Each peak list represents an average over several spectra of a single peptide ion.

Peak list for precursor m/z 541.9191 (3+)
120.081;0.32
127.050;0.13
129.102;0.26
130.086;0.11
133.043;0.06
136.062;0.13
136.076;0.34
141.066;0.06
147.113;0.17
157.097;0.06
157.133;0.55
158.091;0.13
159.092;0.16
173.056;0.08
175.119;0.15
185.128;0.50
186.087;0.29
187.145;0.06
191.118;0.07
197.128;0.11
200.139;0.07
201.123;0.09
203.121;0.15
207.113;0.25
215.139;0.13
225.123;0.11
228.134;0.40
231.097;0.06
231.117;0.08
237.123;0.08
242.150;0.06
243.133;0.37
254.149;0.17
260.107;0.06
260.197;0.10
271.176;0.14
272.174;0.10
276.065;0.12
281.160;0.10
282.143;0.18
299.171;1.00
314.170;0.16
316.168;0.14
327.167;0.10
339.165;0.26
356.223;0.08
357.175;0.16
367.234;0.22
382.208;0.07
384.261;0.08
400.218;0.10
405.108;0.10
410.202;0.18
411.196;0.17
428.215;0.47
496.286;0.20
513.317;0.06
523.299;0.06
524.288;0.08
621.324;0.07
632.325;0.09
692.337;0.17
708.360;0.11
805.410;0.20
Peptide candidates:
1. AIMVC[+57.0215]DEPSTMELK - high, 99%
PTMs: carbamidomethylation on C5
Elemental formula: C67H114N16O24S3
Calculated monoisotopic mass: 1622.7354 Da
Protein: Glucosamine-6-phosphate deaminase (nagB, P0A759)
Order not fixed by the main ion series: A1-I2, V4-E7, T10-E12
Fragment assignments:
120.081;0.32 ?
127.050;0.13 ?
129.102;0.26 y1-H2O
130.086;0.11 y1-NH3
133.043;0.06 Imm-C(cam)
136.062;0.13 ?
136.076;0.34 ?
141.066;0.06 ?
147.113;0.17 y1
157.097;0.06 ?
157.133;0.55 a2
158.091;0.13 ?
159.092;0.16 ?
173.056;0.08 ?
175.119;0.15 ?
185.128;0.50 b2
186.087;0.29 ?
187.145;0.06 ?
191.118;0.07 ?
197.128;0.11 ?
200.139;0.07 ?
201.123;0.09 ?
203.121;0.15 ?
207.113;0.25 ?
215.139;0.13 ?
225.123;0.11 ?
228.134;0.40 ?
231.097;0.06 ?
231.117;0.08 ?
237.123;0.08 ?
242.150;0.06 ?
243.133;0.37 ?
254.149;0.17 ?
260.107;0.06 ?
260.197;0.10 y2
271.176;0.14 ?
272.174;0.10 ?
276.065;0.12 ?
281.160;0.10 ?
282.143;0.18 ?
299.171;1.00 ?
314.170;0.16 ?
316.168;0.14 b3
327.167;0.10 ?
339.165;0.26 ?
356.223;0.08 ?
357.175;0.16 ?
367.234;0.22 ?
382.208;0.07 ?
384.261;0.08 ?
400.218;0.10 ?
405.108;0.10 ?
410.202;0.18 ?
411.196;0.17 ?
428.215;0.47 ?
496.286;0.20 ?
513.317;0.06 ?
523.299;0.06 ?
524.288;0.08 ?
621.324;0.07 y5
632.325;0.09 ?
692.337;0.17 ?
708.360;0.11 y6
805.410;0.20 y7

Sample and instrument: The analysed material came from Escherichia coli. The fragmentation method was HCD.